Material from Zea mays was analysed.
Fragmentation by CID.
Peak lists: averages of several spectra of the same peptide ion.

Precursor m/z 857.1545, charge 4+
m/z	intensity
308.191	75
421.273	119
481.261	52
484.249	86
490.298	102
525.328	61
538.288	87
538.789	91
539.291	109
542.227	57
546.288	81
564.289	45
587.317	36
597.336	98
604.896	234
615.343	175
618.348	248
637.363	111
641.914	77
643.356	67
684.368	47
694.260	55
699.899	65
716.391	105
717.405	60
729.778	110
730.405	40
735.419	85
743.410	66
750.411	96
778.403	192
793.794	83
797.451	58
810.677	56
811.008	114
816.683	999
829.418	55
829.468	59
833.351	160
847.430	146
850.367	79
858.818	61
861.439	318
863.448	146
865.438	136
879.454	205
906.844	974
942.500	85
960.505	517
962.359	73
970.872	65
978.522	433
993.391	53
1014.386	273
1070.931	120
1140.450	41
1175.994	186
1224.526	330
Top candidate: MLGLSLYTVPPLLSQPEEAMDFC[+57.0215]PGHDHDR
Probability: 90%
Calculated monoisotopic mass: 3424.5890 Da; Intensity explained: 68%; Order taken from the database: M1-L6, P11-L12, P16-E17, E18-D21, P24-H26, D27-R30
Fragment matches: int(PPL) = 308.191, int(PPLL) = 421.273, b(5)-H2O = 484.249, y(4) = 542.227, b(6)-H2O = 597.336, y(15)(3+) = 604.896, b(6) = 615.343, a(7) = 750.411, b(7) = 778.403, y(13)(2+) = 793.794, y(21)(3+) = 816.683, y(7) = 833.351, b(8)-H2O = 861.439, b(8) = 879.454, y(15)(2+) = 906.844, b(9)-H2O = 960.505, y(16)-NH3(2+) = 962.359, y(16)(2+) = 970.872, b(9) = 978.522, y(8) = 993.391, y(17)(2+) = 1014.386, y(18)(2+) = 1070.931, y(9) = 1140.450, y(20)(2+) = 1175.994, y(21)(2+) = 1224.526